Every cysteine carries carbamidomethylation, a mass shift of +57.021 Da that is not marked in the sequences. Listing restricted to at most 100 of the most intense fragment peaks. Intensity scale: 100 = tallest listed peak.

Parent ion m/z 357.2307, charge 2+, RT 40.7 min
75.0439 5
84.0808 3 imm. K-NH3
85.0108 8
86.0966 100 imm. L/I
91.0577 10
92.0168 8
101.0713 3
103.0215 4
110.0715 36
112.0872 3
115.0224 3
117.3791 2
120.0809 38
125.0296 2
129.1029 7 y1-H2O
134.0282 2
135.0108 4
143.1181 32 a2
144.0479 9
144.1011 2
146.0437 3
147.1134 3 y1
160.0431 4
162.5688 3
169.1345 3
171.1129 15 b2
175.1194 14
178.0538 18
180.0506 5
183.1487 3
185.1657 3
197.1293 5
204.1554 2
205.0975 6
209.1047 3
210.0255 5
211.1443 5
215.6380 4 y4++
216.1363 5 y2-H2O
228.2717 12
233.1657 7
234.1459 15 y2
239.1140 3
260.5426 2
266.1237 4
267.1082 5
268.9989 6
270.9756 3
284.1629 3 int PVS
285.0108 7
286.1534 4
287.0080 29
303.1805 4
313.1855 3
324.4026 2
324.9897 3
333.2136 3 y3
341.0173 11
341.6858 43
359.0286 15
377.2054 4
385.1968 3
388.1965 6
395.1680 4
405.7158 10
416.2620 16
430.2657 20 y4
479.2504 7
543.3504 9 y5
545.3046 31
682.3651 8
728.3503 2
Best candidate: AVLPVSK, probability 0.95
Modified residues: none
Chemical formula: C33H60N8O9
Backbone bonds with an ion: 5 of 6
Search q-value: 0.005
Neutral mass: 712.447 Da
Order not shown by the fragments: A1-V2

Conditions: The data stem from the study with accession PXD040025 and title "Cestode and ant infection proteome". The origin of the sample is Temnothorax nylanderi. The proteins were cleaved with trypsin. Fragment spectra were generated by HCD and measured on Q Exactive HF.